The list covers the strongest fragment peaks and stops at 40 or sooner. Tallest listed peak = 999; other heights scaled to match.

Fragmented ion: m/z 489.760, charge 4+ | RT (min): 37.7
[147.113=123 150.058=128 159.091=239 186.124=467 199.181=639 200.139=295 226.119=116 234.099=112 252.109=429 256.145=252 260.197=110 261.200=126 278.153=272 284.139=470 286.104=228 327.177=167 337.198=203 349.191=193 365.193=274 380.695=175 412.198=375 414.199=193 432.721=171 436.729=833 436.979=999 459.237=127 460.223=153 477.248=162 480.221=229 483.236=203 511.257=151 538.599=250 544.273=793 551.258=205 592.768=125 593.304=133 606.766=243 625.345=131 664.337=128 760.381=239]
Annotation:
150.058: y1 +M
278.153: y2 +K
349.191: y3 +A
477.248: y4 +Q
760.381: y6 +PW
380.695: y6++
459.237: y4-H2O
460.223: y4-NH3
199.181: a2
252.109: GGH internal
365.193: LGGH internal
412.198: PWQ internal
483.236: PWQA internal
159.091: imm. W
Matches: {"ILGGHLDAKGSFPWQAKM": "90%"}
Modifications: none
Elemental formula: C90H138N24O23S
Measured neutral mass: 1955.011 Da

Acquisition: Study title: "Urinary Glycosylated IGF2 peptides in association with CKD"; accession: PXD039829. The origin of the sample is Homo sapiens. The sample: material: urine; method: CE-MS/MS, Orbitrap Velos, positive mode, HCD. Enzyme field: none; sample not digested.